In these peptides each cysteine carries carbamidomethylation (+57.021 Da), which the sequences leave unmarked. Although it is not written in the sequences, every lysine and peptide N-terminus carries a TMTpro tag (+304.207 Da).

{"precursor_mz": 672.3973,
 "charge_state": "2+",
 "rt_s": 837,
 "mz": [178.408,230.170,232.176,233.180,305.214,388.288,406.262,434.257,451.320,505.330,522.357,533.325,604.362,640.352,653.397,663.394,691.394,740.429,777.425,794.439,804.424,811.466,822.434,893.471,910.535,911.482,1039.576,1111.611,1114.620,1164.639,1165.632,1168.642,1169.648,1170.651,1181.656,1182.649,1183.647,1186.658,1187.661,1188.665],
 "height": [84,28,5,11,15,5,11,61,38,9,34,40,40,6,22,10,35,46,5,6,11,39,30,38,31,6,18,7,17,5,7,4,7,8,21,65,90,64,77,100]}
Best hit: EVASMAK
Confidence: almost certain
Runners-up: nothing close
Backbone bonds with an ion: 6 of 6 | Protein: 2-oxoisovalerate dehydrogenase subunit beta, mitochondrial (BCKDHB, P21953) | Protein positions: 286-292 | Measured neutral mass: 1342.780 Da
Matched peaks: y1 (451.32); y2 (522.36); y3 (653.40); y4 (740.43); y5 (811.47); y6 (910.54); b1 (434.26); b2 (533.33); b3 (604.36); b4 (691.39); b5 (822.43); b6 (893.47); y5-NH3 (794.44); b5-H2O (804.42); a1 (406.26); a2 (505.33); precursor-H2O^2+ (663.39); tag ion (305.21)

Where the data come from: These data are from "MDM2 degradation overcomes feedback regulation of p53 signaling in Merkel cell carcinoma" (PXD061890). Source species: Homo sapiens. Proteins were cut into peptides with trypsin. Instrument: Orbitrap Fusion Lumos, HCD.